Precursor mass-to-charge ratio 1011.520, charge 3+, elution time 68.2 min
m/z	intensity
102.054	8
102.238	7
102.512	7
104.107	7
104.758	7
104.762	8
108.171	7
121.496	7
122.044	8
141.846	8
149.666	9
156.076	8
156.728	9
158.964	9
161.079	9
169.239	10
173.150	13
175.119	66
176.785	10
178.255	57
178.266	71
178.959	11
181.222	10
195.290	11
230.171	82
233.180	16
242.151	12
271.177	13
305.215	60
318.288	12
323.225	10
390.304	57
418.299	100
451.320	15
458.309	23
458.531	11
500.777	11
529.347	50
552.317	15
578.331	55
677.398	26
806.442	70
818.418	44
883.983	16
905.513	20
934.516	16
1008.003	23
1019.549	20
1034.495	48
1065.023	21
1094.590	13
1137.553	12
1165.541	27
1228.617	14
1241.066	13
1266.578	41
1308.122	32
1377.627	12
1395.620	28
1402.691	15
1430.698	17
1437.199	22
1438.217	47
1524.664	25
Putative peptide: (tmtpro)-IC(cam)VEVNGK(tmtpro)EETMSEC(cam)EAGILR - secure, 99%
PTMs: a TMTpro tag on the N-terminus, carbamidomethylation on C2, a TMTpro tag on K8 and carbamidomethylation on C15
Formula: C114[13C]14H216N30[15N]4O43S3
Monoisotopic mass: 3031.5274 Da
Bond coverage: 15 of 20
Taxon: Mus musculus
Observed mass: 3031.538 Da
Peak labels: b(1) at 418.30, b(4) at 806.44, y(1) at 175.12, tag ion at 305.22, a(1) at 390.30, b(2) at 578.33, y(5) at 529.35, y(9) at 1034.50, y(7) at 818.42, y(11) at 1266.58, y(20)^2 at 1308.12, y(12) at 1395.62, y(10) at 1165.54, b(3) at 677.40, y(13) at 1524.66, y(4) at 458.31, b(5) at 905.51, b(6) at 1019.55, b(10)^2 at 883.98, b(11)^2 at 934.52, y(2)-NH3 at 271.18, internal AGI at 242.15, y(12)-H2O at 1377.63, immonium E at 102.05

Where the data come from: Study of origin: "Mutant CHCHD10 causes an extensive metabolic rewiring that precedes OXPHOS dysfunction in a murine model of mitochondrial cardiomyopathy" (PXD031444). The analysed material came from Mus musculus. Proteins were cut into peptides with trypsin. The spectra come from Orbitrap Fusion Lumos, and fragmentation was by HCD.